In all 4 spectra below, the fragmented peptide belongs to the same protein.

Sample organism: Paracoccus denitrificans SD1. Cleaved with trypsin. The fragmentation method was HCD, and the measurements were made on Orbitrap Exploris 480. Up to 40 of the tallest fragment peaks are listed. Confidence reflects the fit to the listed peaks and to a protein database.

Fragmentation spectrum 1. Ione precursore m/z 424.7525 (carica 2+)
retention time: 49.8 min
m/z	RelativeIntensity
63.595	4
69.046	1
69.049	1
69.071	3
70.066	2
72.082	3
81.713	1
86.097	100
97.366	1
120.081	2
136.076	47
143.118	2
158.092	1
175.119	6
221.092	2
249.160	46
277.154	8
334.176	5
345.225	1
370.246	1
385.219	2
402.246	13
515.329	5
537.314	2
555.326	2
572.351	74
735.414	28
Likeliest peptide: IYGLGGLR
Assignment confidence: near certain, 99%
Interpreted peaks: 175.119 -> y1, 345.225 -> y3, 402.246 -> y4, 515.329 -> y5, 572.351 -> y6, 735.414 -> y7, 277.154 -> b2, 334.176 -> b3, 158.092 -> y1-NH3, 385.219 -> y4-NH3, 555.326 -> y6-NH3, 249.160 -> a2, 221.092 -> internal YG, 86.097 -> Imm-L/I, 136.076 -> Imm-Y

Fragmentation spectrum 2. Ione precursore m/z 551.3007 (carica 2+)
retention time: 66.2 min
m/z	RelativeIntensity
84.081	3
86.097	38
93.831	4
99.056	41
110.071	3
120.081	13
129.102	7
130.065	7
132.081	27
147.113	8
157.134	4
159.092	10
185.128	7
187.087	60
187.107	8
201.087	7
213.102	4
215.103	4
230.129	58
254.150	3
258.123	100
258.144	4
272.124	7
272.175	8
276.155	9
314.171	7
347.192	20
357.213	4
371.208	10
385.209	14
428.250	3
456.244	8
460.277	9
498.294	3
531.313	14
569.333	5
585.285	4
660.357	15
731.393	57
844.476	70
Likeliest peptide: AWLAEALAEK
Assignment confidence: near certain, 99%
Interpreted peaks: 147.113 -> y1, 276.155 -> y2, 347.192 -> y3, 460.277 -> y4, 531.313 -> y5, 660.357 -> y6, 731.393 -> y7, 844.476 -> y8, 258.123 -> b2, 371.208 -> b3, 129.102 -> y1-H2O, 258.144 -> y2-H2O, 230.129 -> a2, 157.134 -> internal LA-CO, 185.128 -> internal LA, 201.087 -> internal AE, 272.124 -> internal AEA, 314.171 -> internal LAE, 385.209 -> internal LAEA, 84.081 -> Imm-K-NH3, 86.097 -> Imm-L/I, 159.092 -> Imm-W

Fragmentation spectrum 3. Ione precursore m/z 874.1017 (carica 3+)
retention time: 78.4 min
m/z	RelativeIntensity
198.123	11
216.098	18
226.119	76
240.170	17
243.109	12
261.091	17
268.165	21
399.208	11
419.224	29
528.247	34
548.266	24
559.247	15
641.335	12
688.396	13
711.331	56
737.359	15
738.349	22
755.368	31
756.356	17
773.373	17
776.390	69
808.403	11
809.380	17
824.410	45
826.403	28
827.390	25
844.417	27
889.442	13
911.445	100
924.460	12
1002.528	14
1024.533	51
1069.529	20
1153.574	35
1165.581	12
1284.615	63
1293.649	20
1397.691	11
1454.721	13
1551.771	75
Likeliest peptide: SQNQTTIAPQPGIMEISLYEGGASK
Assignment confidence: near certain, 99%
Interpreted peaks: 419.224 -> y5, 548.266 -> y6, 711.331 -> y7, 824.410 -> y8, 911.445 -> y9, 1024.533 -> y10, 1153.574 -> y11, 1284.615 -> y12, 1397.691 -> y13, 1454.721 -> y14, 1551.771 -> y15, 776.390 -> y15++, 924.460 -> y18++, 216.098 -> b2, 559.247 -> b5, 773.373 -> b7, 844.417 -> b8, 1069.529 -> b10, 755.368 -> b7-H2O, 756.356 -> b7-NH3, 826.403 -> b8-H2O, 827.390 -> b8-NH3, 198.123 -> internal PQ-CO, 226.119 -> internal PQ, 243.109 -> internal QN, 261.091 -> internal ME, 268.165 -> internal PGI, 399.208 -> internal PGIM, 528.247 -> internal PGIME, 641.335 -> internal PGIMEI

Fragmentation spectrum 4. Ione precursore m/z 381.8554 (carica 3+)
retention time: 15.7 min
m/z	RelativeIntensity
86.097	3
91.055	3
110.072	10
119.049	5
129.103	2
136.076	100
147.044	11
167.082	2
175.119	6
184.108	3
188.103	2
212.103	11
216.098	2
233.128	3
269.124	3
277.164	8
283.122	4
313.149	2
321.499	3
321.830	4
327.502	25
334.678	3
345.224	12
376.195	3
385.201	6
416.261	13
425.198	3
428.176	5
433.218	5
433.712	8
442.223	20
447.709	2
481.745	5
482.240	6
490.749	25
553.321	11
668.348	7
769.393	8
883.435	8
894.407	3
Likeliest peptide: YPNTDHAGLR
Assignment confidence: near certain, 99%
Interpreted peaks: 175.119 -> y1, 345.224 -> y3, 416.261 -> y4, 553.321 -> y5, 277.164 -> y5++, 668.348 -> y6, 334.678 -> y6++, 769.393 -> y7, 385.201 -> y7++, 883.435 -> y8, 442.223 -> y8++, 490.749 -> y9++, 327.502 -> y9+++, 376.195 -> y7-H2O++, 433.218 -> y8-H2O++, 433.712 -> y8-NH3++, 481.745 -> y9-H2O++, 482.240 -> y9-NH3++, 233.128 -> a2, 184.108 -> internal PN-CO, 188.103 -> internal NT-CO, 212.103 -> internal PN, 216.098 -> internal NT, 313.149 -> internal PNT, 428.176 -> internal PNTD, 86.097 -> Imm-L/I, 110.072 -> Imm-H, 136.076 -> Imm-Y

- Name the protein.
  Histidinol-phosphate aminotransferase (hisC, Q51687).

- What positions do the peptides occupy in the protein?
  SQNQTTIAPQPGIMEISLYEGGASK (2-26), YPNTDHAGLR (63-72), IYGLGGLR (222-229), AWLAEALAEK (282-291).

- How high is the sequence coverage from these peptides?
  53/367 residues (14%).